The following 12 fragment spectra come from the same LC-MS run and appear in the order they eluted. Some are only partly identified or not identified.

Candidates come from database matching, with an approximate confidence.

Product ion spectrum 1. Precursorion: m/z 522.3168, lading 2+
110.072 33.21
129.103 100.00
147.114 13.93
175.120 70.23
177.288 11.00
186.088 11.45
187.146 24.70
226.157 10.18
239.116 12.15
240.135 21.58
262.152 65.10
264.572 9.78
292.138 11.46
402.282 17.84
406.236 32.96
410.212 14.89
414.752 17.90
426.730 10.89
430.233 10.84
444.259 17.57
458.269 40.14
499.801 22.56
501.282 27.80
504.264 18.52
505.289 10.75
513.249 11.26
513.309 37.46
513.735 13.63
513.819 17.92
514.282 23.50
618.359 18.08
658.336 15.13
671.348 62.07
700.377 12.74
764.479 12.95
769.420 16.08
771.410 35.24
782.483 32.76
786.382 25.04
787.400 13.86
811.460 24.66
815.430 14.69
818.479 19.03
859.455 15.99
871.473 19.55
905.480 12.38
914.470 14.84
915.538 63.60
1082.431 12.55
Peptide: KPSIIKDSR
ID confidence: confident, 99%
Other contenders: -
Organism: Acididesulfobacillus acetoxydans
Measured neutral mass: 1042.619 Da
Matched peaks: 175.120 y1, 262.152 y2, 618.359 y5, 818.479 y7, 915.538 y8, 458.269 y8^2, 226.157 b2, 782.483 b7, 764.479 b7-H2O, 513.309 parent-H2O^2

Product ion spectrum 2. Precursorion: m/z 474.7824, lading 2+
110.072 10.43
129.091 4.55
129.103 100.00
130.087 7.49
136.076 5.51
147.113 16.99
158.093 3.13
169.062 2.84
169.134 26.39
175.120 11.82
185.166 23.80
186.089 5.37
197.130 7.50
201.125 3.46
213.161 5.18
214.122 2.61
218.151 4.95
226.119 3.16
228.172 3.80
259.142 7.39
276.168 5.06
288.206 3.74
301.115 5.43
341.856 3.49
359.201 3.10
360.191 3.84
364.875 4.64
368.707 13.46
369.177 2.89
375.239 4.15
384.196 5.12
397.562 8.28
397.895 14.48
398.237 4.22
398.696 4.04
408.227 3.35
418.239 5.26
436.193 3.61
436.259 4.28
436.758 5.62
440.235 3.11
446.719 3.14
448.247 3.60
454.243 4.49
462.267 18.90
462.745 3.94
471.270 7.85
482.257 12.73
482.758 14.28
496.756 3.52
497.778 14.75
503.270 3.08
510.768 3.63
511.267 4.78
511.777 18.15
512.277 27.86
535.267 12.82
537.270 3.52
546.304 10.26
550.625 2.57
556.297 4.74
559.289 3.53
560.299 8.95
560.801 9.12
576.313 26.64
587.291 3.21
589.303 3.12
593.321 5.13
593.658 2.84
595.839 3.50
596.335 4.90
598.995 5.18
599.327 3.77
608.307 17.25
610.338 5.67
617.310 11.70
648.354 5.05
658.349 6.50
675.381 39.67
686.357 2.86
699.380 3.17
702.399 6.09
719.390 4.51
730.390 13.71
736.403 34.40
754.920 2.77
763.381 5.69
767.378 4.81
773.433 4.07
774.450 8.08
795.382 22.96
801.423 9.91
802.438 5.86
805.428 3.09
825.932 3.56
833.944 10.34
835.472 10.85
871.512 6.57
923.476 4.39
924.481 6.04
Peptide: IVKAEFNK
ID confidence: confident, 99%
Other contenders: -
Organism: Acididesulfobacillus acetoxydans
Measured neutral mass: 947.550 Da
Matched peaks: 147.113 y1, 408.227 y3, 537.270 y4, 608.307 y5, 736.403 y6, 368.707 y6^2, 835.472 y7, 418.239 y7^2, 213.161 b2, 129.103 y1-H2O, 130.087 y1-NH3, 360.191 y6-NH3^2, 185.166 a2
Probable co-eluting peptide: VKGTVDREHPVVNSVTR/4 at m/z 474.02, with 175.120 y1, 228.172 b2, 276.168 y2, 375.239 y3, 462.267 y4, 576.313 y5, 675.381 y6, 774.450 y7

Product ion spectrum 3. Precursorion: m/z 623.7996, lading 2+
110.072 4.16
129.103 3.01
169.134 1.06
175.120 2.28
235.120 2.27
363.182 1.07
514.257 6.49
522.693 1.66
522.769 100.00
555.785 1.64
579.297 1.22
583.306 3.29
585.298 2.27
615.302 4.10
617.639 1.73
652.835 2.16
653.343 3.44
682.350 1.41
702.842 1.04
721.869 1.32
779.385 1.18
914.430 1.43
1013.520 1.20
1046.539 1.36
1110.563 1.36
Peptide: SDPGLREEMGR
ID confidence: likely, 75%
Other contenders: -
Measured neutral mass: 1245.585 Da
Matched peaks: 175.120 y1, 363.182 y3, 522.769 y9^2, 514.257 y9-NH3^2, 682.350 PGLREE internal

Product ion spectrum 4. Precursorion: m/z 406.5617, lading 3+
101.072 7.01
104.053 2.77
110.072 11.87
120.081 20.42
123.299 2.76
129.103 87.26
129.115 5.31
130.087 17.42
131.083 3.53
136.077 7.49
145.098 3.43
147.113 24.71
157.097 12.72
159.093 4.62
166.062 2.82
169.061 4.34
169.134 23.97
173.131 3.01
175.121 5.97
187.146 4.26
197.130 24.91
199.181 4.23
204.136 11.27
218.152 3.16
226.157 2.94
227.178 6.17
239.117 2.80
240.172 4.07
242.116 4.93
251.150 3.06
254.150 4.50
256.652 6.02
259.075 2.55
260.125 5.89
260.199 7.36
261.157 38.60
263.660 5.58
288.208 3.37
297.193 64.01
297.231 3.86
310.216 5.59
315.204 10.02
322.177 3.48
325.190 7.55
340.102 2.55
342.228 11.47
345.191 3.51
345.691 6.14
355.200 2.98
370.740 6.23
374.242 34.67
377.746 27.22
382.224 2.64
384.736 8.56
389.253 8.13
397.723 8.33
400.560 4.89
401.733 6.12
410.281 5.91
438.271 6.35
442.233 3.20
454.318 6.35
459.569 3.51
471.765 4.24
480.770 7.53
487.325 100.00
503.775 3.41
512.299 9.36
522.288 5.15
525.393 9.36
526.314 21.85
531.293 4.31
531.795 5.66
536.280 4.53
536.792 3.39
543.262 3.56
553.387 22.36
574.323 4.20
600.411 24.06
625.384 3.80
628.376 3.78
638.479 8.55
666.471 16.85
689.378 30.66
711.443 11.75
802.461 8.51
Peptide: GVTGTIYHTLR
ID confidence: confident, 99%
Other contenders: -
Organism: Acididesulfobacillus acetoxydans
Measured neutral mass: 1216.663 Da
Matched peaks: 175.121 y1, 288.208 y2, 389.253 y3, 526.314 y4, 263.660 y4^2, 689.378 y5, 345.191 y5^2, 802.461 y6, 401.733 y6^2, 480.770 y8^2, 531.293 y9^2, 157.097 b2, 522.288 b10^2, 471.765 y8-H2O^2, 129.103 a2, 400.560 parent-H2O^3, 242.116 TGT-H2O internal, 260.125 TGT internal, 110.072 imm H, 129.115 imm R, 136.077 imm Y, 531.795 y9^2+i

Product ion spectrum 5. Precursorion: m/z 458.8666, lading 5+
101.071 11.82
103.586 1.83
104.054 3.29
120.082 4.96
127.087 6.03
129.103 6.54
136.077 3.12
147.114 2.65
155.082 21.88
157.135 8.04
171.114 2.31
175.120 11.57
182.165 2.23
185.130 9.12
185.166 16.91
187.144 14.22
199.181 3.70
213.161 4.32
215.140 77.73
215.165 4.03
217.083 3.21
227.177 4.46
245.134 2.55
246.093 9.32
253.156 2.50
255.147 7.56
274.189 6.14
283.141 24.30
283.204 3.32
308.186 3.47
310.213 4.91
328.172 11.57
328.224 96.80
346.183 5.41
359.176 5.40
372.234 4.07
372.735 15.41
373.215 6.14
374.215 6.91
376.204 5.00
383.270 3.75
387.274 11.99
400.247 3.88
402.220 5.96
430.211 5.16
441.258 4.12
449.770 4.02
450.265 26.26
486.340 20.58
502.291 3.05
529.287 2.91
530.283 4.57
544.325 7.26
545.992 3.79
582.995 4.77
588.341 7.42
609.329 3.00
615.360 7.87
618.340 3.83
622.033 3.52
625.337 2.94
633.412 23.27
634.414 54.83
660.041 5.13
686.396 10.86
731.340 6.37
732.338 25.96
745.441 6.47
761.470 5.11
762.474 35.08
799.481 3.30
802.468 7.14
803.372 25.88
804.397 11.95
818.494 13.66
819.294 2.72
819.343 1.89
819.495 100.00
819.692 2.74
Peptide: VITDVQSHEAKAVIIAAGSKPR
ID confidence: probable, 90%
Other contenders: -
Organism: Acididesulfobacillus acetoxydans
Measured neutral mass: 2289.297 Da
Matched peaks: 175.120 y1, 544.325 y5, 615.360 y6, 308.186 y6^2, 686.396 y7, 799.481 y8, 400.247 y8^2, 588.341 y17^3, 213.161 b2, 582.995 b17^3, 255.147 y2-NH3, 185.166 a2, 101.071 imm Q

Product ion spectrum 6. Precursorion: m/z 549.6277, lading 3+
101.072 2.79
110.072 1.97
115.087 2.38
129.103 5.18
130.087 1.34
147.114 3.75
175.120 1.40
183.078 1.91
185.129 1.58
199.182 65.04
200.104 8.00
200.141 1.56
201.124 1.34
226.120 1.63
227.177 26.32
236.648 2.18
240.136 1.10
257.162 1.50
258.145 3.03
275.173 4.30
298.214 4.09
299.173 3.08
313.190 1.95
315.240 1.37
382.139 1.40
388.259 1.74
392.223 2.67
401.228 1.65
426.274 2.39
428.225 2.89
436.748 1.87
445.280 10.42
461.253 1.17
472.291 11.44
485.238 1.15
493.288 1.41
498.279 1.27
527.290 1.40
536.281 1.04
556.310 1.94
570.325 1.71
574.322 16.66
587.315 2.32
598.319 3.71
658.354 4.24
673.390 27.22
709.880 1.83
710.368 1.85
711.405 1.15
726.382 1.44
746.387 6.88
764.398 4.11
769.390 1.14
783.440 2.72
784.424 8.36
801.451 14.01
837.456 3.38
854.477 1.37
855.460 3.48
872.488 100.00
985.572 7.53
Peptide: EVLHIGDPQADPTVR
ID confidence: probable, 90%
Other contenders: -
Organism: Acididesulfobacillus acetoxydans
Measured neutral mass: 1645.861 Da
Matched peaks: 175.120 y1, 472.291 y4, 236.648 y4^2, 587.315 y5, 658.354 y6, 709.880 y13^2, 240.136 b4^2, 764.398 b7, 257.162 y2-NH3, 769.390 y7-NH3, 461.253 b4-H2O, 746.387 b7-H2O, 201.124 a2, 101.072 imm Q, 110.072 imm H
Probable co-eluting peptide: LIAQVEGLQK/2 at m/z 549.83, with 147.114 y1, 227.177 b2, 275.173 y2, 298.214 b3, 388.259 y3, 426.274 b4, 445.280 y4, 574.322 y5, 673.390 y6, 711.405 b7, 801.451 y7, 872.488 y8, 985.572 y9

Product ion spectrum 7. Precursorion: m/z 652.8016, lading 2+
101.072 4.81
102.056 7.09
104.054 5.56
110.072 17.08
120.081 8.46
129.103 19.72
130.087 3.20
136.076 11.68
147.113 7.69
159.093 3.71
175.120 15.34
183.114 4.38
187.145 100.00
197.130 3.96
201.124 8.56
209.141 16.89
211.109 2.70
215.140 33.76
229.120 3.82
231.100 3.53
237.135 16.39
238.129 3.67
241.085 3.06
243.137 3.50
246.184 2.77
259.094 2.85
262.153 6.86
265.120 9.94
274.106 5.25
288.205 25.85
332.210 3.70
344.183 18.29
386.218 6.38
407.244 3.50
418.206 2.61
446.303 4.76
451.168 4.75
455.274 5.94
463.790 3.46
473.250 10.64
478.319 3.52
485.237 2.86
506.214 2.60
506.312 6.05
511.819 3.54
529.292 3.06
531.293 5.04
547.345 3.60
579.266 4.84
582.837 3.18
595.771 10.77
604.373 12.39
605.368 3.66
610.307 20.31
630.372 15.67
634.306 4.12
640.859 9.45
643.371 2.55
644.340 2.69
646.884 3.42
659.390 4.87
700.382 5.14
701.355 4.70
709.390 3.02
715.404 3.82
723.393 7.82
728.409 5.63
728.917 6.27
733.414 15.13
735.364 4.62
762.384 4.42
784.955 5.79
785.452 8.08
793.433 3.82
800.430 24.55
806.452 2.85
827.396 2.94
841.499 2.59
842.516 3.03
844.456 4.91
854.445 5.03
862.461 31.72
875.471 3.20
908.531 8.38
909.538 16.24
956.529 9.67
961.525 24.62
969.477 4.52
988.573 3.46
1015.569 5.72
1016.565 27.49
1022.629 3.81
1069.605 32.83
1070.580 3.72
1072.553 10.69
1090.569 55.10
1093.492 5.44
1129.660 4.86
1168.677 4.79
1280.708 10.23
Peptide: FGMDMIHSPNR
ID confidence: probable, 90%
Other contenders: -
Organism: Acididesulfobacillus acetoxydans
Measured neutral mass: 1303.589 Da
Matched peaks: 175.120 y1, 386.218 y3, 473.250 y4, 610.307 y5, 723.393 y6, 854.445 y7, 485.237 y8^2, 579.266 y10^2, 451.168 b4, 104.054 imm M, 110.072 imm H, 120.081 imm F
Probable co-eluting peptide: TIEVEEGTSLVK/2 at m/z 652.85, with 147.113 y1, 215.140 b2, 246.184 y2, 344.183 b3, 446.303 y4, 547.345 y5, 604.373 y6, 733.414 y7, 862.461 y8, 961.525 y9, 1090.569 y10

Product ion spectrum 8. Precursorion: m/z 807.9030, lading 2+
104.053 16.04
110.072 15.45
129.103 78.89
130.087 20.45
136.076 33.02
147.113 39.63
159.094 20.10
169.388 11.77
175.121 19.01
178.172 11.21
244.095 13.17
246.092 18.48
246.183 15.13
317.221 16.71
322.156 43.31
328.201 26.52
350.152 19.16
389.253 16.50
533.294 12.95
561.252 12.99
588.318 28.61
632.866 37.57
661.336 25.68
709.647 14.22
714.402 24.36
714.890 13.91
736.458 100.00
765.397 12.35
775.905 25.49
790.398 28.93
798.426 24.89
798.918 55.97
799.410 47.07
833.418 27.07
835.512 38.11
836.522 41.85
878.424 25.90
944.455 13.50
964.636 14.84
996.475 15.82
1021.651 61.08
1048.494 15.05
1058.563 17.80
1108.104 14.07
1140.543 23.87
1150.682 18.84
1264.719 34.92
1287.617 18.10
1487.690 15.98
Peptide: KGAAFGSYGWSGEAVK
ID confidence: probable, 90%
Other contenders: -
Organism: Acididesulfobacillus acetoxydans
Measured neutral mass: 1613.791 Da
Matched peaks: 147.113 y1, 246.183 y2, 317.221 y3, 833.418 y8, 996.475 y9, 1140.543 y11, 1287.617 y12, 328.201 b4, 129.103 y1-H2O, 130.087 y1-NH3, 136.076 imm Y, 159.094 imm W

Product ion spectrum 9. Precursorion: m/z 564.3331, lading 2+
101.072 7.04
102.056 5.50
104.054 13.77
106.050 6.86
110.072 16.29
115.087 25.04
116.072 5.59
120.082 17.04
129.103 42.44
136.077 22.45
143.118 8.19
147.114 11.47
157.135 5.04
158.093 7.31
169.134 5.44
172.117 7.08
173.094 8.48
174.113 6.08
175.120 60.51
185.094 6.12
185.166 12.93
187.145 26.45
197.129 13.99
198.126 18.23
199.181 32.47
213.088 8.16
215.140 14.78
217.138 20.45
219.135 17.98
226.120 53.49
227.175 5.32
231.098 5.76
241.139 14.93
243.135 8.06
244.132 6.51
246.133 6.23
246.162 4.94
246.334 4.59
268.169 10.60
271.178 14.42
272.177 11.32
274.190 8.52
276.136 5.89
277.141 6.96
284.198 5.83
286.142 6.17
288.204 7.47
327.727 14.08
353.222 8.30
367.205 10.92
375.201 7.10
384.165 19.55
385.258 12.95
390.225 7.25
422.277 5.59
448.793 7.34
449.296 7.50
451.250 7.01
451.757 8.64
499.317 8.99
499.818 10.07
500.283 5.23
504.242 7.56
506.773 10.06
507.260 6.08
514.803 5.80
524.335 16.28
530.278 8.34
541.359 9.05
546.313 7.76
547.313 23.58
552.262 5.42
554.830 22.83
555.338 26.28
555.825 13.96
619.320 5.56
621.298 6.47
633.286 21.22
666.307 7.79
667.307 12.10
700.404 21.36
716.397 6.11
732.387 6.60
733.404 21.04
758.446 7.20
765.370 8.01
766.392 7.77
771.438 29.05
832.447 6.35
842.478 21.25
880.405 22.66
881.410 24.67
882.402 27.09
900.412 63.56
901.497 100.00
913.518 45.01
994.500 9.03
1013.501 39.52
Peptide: ITAAASLDLPR
ID confidence: probable, 90%
Other contenders: -
Organism: Acididesulfobacillus acetoxydans
Measured neutral mass: 1126.652 Da
Matched peaks: 175.120 y1, 272.177 y2, 385.258 y3, 500.283 y4, 700.404 y6, 771.438 y7, 842.478 y8, 913.518 y9, 215.140 b2, 158.093 y1-NH3, 197.129 b2-H2O, 268.169 b3-H2O, 187.145 a2

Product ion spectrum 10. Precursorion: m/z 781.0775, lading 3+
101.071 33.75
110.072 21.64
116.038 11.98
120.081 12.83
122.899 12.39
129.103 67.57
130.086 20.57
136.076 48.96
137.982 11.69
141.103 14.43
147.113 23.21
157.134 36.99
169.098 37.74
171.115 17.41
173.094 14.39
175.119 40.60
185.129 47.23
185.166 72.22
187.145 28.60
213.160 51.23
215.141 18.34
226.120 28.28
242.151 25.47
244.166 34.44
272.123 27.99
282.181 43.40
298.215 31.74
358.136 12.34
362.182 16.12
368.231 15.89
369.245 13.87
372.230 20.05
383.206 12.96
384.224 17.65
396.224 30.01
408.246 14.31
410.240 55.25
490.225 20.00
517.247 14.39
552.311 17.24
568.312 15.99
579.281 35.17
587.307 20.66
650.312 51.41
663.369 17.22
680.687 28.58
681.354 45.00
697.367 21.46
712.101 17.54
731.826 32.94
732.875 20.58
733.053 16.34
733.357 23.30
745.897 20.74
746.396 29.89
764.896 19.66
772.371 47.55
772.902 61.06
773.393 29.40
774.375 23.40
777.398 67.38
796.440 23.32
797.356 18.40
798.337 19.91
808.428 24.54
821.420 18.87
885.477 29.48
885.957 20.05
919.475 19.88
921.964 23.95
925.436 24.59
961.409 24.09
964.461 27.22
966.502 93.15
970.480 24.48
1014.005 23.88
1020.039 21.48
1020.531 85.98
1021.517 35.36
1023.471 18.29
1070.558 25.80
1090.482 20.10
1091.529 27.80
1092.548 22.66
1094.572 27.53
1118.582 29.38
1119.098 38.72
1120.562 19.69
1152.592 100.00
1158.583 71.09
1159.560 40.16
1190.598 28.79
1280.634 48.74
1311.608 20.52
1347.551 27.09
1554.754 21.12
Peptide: ALLAQAGYPQGLPGEHAM[Oxidation]IYPK
ID confidence: probable, 90%
Other contenders: -
Organism: Acididesulfobacillus acetoxydans
Measured neutral mass: 2340.211 Da
Matched peaks: 147.113 y1, 244.166 y2, 1158.583 y10, 777.398 y14^2, 185.129 b2, 298.215 b3, 369.245 b4, 885.477 b9, 1070.558 b11, 129.103 y1-H2O, 130.086 y1-NH3, 650.312 y5-NH3, 1014.005 y19-NH3^2, 157.134 a2, 101.071 imm Q, 110.072 imm H, 136.076 imm Y

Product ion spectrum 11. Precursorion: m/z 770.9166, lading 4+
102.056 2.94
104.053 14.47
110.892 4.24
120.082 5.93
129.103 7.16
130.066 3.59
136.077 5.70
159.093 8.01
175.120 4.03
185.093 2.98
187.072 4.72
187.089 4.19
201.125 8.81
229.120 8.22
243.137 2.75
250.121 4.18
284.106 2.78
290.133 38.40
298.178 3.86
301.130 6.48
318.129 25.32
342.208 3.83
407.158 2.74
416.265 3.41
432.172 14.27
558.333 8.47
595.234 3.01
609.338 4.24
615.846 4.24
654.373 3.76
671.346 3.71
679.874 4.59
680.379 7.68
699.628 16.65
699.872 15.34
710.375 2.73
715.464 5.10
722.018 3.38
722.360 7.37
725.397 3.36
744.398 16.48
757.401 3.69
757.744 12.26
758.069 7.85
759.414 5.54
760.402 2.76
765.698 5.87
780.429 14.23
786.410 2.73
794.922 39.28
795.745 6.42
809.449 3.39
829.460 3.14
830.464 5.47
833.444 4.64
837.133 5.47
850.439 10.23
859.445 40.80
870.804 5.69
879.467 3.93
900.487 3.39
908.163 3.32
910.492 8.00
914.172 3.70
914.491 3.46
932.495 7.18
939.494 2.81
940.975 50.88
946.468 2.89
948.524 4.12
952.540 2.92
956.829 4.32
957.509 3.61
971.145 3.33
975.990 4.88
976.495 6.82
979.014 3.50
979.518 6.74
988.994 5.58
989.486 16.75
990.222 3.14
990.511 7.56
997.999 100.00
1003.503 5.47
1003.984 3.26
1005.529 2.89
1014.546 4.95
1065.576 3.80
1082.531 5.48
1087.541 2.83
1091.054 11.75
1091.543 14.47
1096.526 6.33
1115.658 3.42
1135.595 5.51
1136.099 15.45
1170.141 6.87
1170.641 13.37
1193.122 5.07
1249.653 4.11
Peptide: IDLETGLPLTAHTTNPVPFILVDERYR
ID confidence: probable, 90%
Other contenders: -
Organism: Acididesulfobacillus acetoxydans
Measured neutral mass: 3079.637 Da
Matched peaks: 175.120 y1, 654.373 y10^2, 809.449 y13^2, 910.492 y15^2, 979.014 y16^2, 1014.546 y17^2, 710.375 y18^3, 1170.141 y20^2, 780.429 y20^3, 837.133 y22^3, 870.804 y23^3, 229.120 b2, 342.208 b3, 952.540 b9, 932.495 y7-H2O, 1005.529 y17-H2O^2, 201.125 a2, 102.056 imm E, 120.082 imm F, 136.077 imm Y, 979.518 y16^2+i, 1170.641 y20^2+i
Probable co-eluting peptide: MWNYETEQDALTDALRLSR/3 at m/z 771.37, with 318.129 b2, 432.172 b3, 595.234 b4, 715.464 y6, 1115.658 y10

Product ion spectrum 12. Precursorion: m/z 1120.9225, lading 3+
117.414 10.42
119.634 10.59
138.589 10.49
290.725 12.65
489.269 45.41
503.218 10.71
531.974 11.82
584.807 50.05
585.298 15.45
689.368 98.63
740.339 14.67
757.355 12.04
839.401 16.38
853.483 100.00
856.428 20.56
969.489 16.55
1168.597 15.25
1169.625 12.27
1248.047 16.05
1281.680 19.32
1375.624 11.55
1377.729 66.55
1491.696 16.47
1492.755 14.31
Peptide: QANVTDGAVIQAIFAELQNPPSGWPGPLPSGTK
ID confidence: probable, 90%
Other contenders: -
Organism: Acididesulfobacillus acetoxydans
Measured neutral mass: 3359.746 Da
Matched peaks: 489.269 y5, 853.483 y9, 1377.729 y14, 689.368 y14^2, 757.355 b8, 856.428 b9, 969.489 b10, 1168.597 b12, 1281.680 b13, 740.339 b8-NH3, 839.401 b9-NH3

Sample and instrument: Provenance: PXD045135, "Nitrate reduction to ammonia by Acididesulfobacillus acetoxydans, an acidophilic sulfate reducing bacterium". This sample is of Acididesulfobacillus acetoxydans origin. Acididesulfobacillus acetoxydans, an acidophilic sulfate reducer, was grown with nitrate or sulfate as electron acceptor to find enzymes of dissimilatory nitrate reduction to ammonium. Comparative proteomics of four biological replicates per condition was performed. Sample conditions: strain: DSM 29876; material: cells; medium: anoxic basal medium with glycerol and yeast extract; time: mid-exponential phase; treatment: nitrate as electron acceptor (20 mM nitrate). Digestion enzyme: trypsin. These are HCD spectra acquired on Orbitrap Exploris 480.